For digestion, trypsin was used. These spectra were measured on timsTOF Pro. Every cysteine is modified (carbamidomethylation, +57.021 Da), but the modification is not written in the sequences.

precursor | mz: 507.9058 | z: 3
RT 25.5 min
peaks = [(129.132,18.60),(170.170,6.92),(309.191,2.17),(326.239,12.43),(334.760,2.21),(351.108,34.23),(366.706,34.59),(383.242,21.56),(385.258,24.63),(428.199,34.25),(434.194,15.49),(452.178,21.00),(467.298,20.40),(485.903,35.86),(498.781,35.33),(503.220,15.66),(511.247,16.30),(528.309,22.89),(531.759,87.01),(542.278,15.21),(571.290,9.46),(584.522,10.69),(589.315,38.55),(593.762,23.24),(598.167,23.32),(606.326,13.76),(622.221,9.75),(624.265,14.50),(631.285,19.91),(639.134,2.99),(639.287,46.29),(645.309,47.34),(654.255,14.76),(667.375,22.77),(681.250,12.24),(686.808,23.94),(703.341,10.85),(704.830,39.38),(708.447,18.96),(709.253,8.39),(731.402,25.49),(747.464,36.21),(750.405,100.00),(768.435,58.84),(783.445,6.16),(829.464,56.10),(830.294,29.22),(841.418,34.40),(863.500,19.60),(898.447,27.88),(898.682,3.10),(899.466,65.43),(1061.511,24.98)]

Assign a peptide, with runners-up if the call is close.
IMTDYGFDGHPLR (almost certain)

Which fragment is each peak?
ion	m/z
y3	385.258
y7	841.418
y8	898.447
y9	1061.511
y11²⁺	639.287
y12²⁺	704.830
b5	624.265

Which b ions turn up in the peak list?
b5.

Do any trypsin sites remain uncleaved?
No missed sites.